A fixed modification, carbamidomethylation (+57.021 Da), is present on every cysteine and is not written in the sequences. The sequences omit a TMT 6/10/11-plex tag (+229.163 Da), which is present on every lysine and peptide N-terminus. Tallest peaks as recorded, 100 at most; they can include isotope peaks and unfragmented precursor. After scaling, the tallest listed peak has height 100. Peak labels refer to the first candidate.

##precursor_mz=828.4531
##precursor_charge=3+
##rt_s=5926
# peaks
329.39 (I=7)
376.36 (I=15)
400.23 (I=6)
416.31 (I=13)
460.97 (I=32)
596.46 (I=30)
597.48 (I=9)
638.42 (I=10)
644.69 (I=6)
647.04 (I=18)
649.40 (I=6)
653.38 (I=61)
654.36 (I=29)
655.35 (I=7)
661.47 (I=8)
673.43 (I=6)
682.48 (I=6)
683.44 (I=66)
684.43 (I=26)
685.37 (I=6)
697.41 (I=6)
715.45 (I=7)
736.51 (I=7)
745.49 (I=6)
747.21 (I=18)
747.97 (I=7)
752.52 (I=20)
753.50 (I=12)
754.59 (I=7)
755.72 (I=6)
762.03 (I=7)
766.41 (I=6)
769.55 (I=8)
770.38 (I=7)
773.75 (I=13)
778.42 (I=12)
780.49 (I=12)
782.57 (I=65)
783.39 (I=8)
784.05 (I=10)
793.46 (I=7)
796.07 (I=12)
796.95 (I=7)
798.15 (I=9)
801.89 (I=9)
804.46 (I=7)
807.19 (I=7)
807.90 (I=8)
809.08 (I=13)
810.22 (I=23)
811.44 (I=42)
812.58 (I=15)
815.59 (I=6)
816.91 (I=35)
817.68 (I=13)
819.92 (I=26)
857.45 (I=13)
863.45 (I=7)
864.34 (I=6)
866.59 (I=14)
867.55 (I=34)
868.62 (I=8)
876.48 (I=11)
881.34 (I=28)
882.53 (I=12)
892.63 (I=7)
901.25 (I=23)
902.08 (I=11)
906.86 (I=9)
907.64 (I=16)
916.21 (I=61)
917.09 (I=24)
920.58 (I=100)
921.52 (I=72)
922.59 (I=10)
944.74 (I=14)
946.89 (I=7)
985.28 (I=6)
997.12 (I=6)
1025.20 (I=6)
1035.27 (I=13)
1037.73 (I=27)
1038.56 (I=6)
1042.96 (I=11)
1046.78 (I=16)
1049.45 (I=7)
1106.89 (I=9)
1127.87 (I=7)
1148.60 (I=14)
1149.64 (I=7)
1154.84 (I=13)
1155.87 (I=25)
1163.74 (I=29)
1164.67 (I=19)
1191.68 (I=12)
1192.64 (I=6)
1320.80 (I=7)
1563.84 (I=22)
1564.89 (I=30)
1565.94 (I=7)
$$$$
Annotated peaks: y3 400.23 | y5 596.46 | y6 653.38 | y7 752.52 | y9 920.58 | y9(2+) 460.97 | y13(2+) 647.04 | y16(2+) 809.08 | y18(2+) 901.25 | b1 329.39 | b2 416.31 | b5 683.44 | b6 780.49 | b7 867.55 | b10 1191.68 | b11 1320.80 | b13(2+) 747.21 | b14 1563.84 | b14(2+) 782.57 | b16(2+) 866.59 | b17(2+) 916.21 | b18(2+) 944.74 | b21(2+) 1106.89 | b16-18(2+) 857.45 | y12 or a10 1163.74 | y5 M+1 597.48 | y6 M+1 654.36 | b5 M+1 684.43 | y7 M+1 753.50 | b7 M+1 868.62 | y9 M+1 921.52 | b10 M+1 1192.64
Peptide call: VSPGLPSPNLEN[Deamidated]GAPAVGPVQPR (confidence 85%)
Formula: C107[13C]4H180N29[15N]O34 | Calculated mass: 2482.3383 Da | Error: -0.3 ppm | Cleavages seen: 14 of 22 | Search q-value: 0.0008 | Species: Homo sapiens | Precursor neutral mass: 2482.337 Da | Stretches of unproven order: P3-L5, P8-L10, N12-G13, P15-A16, P19-V20, P22-R23

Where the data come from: Sampled organism(s): Homo sapiens. GFP-trap pulldowns from stably transduced cells; on-bead reduction, alkylation, trypsin digestion; TMT 10plex/TMTpro16 labelling, pooling, high-pH RP fractionation; nano-LC Orbitrap Fusion SPS-MS3 data-dependent acquisition; Proteome Discoverer quantification. The sample: material: GFP-trap pulldown from cultured cells; treatment: GFP-trap pull-down; method: TMT 10plex, high-pH fractionated, SPS-MS3, Proteome Discoverer result file. The peptides come from proteins digested with trypsin. The fragmentation method was CID. MS2 resolution: low (0.5 m/z tolerance).